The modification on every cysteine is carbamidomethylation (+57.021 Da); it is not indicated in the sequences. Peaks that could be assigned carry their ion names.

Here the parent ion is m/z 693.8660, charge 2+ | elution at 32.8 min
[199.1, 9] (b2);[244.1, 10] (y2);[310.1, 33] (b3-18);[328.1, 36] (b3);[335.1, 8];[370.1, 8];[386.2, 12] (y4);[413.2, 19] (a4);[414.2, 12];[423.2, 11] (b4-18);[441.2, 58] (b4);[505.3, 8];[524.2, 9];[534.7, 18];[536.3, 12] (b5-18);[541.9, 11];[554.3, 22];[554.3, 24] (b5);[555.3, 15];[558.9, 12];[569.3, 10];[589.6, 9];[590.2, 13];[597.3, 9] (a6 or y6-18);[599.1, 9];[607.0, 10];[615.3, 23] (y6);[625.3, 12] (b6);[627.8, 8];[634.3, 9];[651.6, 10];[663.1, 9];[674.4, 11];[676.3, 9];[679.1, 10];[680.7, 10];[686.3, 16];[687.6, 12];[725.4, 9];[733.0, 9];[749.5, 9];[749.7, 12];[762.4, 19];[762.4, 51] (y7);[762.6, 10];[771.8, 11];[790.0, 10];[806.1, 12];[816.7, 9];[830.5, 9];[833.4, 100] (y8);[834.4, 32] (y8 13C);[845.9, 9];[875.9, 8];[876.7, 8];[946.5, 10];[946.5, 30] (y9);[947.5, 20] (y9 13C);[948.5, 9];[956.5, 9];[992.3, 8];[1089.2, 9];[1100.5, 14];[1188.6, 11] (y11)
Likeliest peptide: PTEIIAFNDAAPK
Est. probability: 99%
Other candidates: n/a
Molecular formula: C63H99N15O20; Monoisotopic mass: 1385.7191 Da; Bond coverage: 8 of 12; Termini: one end was not made by the enzyme

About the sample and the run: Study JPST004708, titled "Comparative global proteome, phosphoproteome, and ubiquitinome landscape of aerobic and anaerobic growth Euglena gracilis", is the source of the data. The sample was prepared from Euglena gracilis. Peptides were produced with trypsin as the protease. Fragment tolerance: 0.5 m/z.